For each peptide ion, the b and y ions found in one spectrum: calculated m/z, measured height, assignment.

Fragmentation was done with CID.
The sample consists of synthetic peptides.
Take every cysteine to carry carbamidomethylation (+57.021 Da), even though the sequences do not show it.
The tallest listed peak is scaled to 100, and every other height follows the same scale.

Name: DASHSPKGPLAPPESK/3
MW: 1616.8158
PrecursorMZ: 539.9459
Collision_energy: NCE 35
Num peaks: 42
182.097 1 y3 2+
187.071 3 b2
230.624 1 y4 2+
234.145 34 y2
274.103 1 b3
279.150 6 y5 2+
298.127 1 b6 2+
362.175 3 b7 2+
363.187 1 y3
371.211 1 y7 2+
390.685 1 b8 2+
411.162 9 b4
419.737 11 y8 2+
439.212 4 b9 2+
460.240 5 y4
495.754 16 b10 2+
498.194 16 b5
512.295 6 y10 2+
531.272 24 b11 2+
557.293 46 y5
560.822 11 y11 2+
579.799 6 b12 2+
595.247 3 b6
604.338 29 y12 2+
628.325 22 b13 2+
628.330 22 y6
672.867 14 y13 2+
692.846 100 b14 2+
716.383 15 y14 2+
723.342 13 b7
736.362 8 b15 2+
741.414 7 y7
751.902 1 y15 2+
780.363 4 b8
838.467 3 y8
877.416 1 b9
895.488 6 y9
990.500 3 b10
1061.537 16 b11
1120.636 1 y11
1158.590 1 b12
1207.668 1 y12

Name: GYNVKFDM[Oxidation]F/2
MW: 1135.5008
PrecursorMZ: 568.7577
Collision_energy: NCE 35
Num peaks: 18
166.086 16 y1
221.092 15 b2
313.122 18 y2
335.135 38 b3
352.160 1 y5 2+
428.149 11 y3
434.203 85 b4
458.715 21 y7 2+
486.218 65 b8 2+
540.247 11 y8 2+
562.298 2 b5
575.217 8 y4
703.312 100 y5
709.367 11 b6
802.380 40 y6
824.394 20 b7
916.423 67 y7
971.429 95 b8

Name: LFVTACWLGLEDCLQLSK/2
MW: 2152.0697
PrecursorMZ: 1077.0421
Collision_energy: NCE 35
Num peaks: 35
347.229 5 y3
360.228 1 b3
461.276 2 b4
475.287 5 y4
532.313 3 b5
553.282 1 y9 2+
581.792 1 y10 2+
588.372 3 y5
692.344 3 b6
731.374 1 y12 2+
748.402 8 y6
811.389 3 y13 2+
863.429 23 y7
878.423 9 b7
897.432 6 y15 2+
946.966 5 y16 2+
991.507 22 b8
992.472 54 y8
1020.500 2 y17 2+
1048.528 6 b9
1105.556 15 y9
1161.613 12 b10
1162.577 100 y10
1275.661 28 y11
1290.655 9 b11
1405.682 4 b12
1461.741 15 y12
1565.713 1 b13
1621.771 13 y13
1678.797 2 b14
1692.808 4 y14
1793.856 2 y15
1806.855 4 b15
1892.924 1 y16
1919.939 4 b16

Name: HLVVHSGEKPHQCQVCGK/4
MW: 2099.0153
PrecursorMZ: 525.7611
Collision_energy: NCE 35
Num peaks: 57
204.134 4 y2
225.131 4 b6 3+
225.147 4 b4 2+
232.120 1 y4 2+
244.138 5 b7 3+
251.150 26 b2
287.152 1 b8 3+
293.677 17 b5 2+
296.150 2 y5 2+
329.851 4 b9 3+
337.193 13 b6 2+
350.219 9 b3
362.201 1 b10 3+
364.165 13 y3
365.703 4 b7 2+
371.836 1 y9 3+
376.165 2 y6 2+
407.888 15 b11 3+
414.534 4 y10 3+
430.225 5 b8 2+
440.194 19 y7 2+
449.287 39 b4
450.574 19 b12 3+
457.548 8 y11 3+
463.233 24 y4
494.272 17 b9 2+
503.918 27 b13 3+
505.566 58 y13 3+
546.604 9 b14 3+
551.252 26 y14 3+
557.250 30 y9 2+
579.627 19 b15 3+
584.275 18 y15 3+
586.346 8 b5
591.292 8 y5
611.328 63 b11 2+
617.298 68 y16 3+
621.298 18 y10 2+
632.970 10 b16 3+
651.977 39 b17 3+
654.993 56 y17 3+
673.378 11 b6
675.357 6 b12 2+
685.819 11 y11 2+
714.330 31 y12 2+
730.399 3 b7
751.323 18 y6
755.373 3 b13 2+
757.846 100 y13 2+
819.402 2 b14 2+
826.375 7 y14 2+
859.442 1 b8
879.381 6 y7
981.985 1 y17 2+
987.537 1 b9
1016.440 1 y8
1113.493 7 y9

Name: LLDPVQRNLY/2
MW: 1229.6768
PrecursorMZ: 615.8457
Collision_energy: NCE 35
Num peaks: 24
182.081 2 y1
227.175 9 b2
295.165 4 y2
342.202 20 b3
347.188 1 y5 2+
396.722 1 y6 2+
409.208 1 y3
439.255 1 b4
445.248 18 y7 2+
468.767 13 b8 2+
502.762 34 y8 2+
525.309 100 b9 2+
538.324 4 b5
559.304 4 y9 2+
565.309 10 y4
666.382 6 b6
693.368 10 y5
792.436 2 y6
822.483 3 b7
889.489 43 y7
936.526 8 b8
1004.516 30 y8
1049.610 4 b9
1117.600 1 y9

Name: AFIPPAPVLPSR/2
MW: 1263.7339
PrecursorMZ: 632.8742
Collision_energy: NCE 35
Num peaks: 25
219.113 2 b2
262.151 1 y2
332.197 2 b3
334.708 1 y6 2+
359.204 1 y3
370.227 1 y7 2+
418.753 1 y8 2+
429.250 1 b4
467.279 100 y9 2+
472.288 1 y4
523.821 8 y10 2+
526.302 1 b5
571.356 1 y5
597.340 1 b6
597.356 1 y11 2+
668.409 3 y6
694.392 1 b7
739.446 1 y7
793.461 1 b8
836.499 3 y8
906.545 1 b9
933.552 12 y9
1003.598 1 b10
1046.636 1 y10
1090.630 1 b11